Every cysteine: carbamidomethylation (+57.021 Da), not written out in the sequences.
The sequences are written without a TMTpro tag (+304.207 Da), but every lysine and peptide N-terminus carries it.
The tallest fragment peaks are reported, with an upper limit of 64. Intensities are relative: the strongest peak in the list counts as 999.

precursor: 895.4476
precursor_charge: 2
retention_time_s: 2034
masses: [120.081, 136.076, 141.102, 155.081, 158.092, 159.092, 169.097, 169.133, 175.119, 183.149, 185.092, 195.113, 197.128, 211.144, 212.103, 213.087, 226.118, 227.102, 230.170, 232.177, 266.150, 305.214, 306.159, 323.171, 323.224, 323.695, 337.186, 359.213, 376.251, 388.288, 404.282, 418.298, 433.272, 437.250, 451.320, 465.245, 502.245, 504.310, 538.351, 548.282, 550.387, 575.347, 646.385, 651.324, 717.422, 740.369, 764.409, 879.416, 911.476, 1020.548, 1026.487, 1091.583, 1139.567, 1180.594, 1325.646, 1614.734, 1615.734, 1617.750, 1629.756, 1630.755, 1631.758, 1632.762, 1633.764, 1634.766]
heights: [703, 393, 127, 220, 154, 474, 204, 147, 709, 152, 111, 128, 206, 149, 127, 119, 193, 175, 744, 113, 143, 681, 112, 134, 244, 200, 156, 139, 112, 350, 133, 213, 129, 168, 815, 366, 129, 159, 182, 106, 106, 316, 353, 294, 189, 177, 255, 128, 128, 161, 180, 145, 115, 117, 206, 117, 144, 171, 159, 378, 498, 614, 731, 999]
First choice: CWIFSCLNVMR (high)
Mods: only the fixed ones
Formula: C73[13C]7H125N19[15N]2O19S3
Error: +0.5 ppm
Explained intensity: 29%
Bond coverage: 6 of 10
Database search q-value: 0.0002
Source protein: Bleomycin hydrolase (Blmh, Q8R016)
Protein positions: 73-83
Organism: Mus musculus
Precursor neutral mass: 1788.881 Da
Residues the ladder does not order: S5-V9
Ions assigned: 120.08 = imm F | 158.09 = y1-NH3 | 159.09 = imm W | 175.12 = y1 | 305.21 = cleaved tag | 306.16 = y2 | 437.25 = a1 | 465.25 = b1 | 502.25 = y4-NH3 | 651.32 = b2 | 764.41 = b3 | 879.42 = y7 | 911.48 = b4 | 1026.49 = y8 | 1139.57 = y9 | 1325.65 = y10

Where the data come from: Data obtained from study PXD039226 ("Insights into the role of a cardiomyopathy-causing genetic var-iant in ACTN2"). Biological source: Mus musculus. Sample conditions: strain: C57BL/6J; material: embryonic heart ventricle; time: embryonic day 15.5; multiplexed genotypes: wild type and homozygous Actn2 p.Met228Thr (6 each). The protease used was trypsin. Spectra were acquired on Q Exactive HF.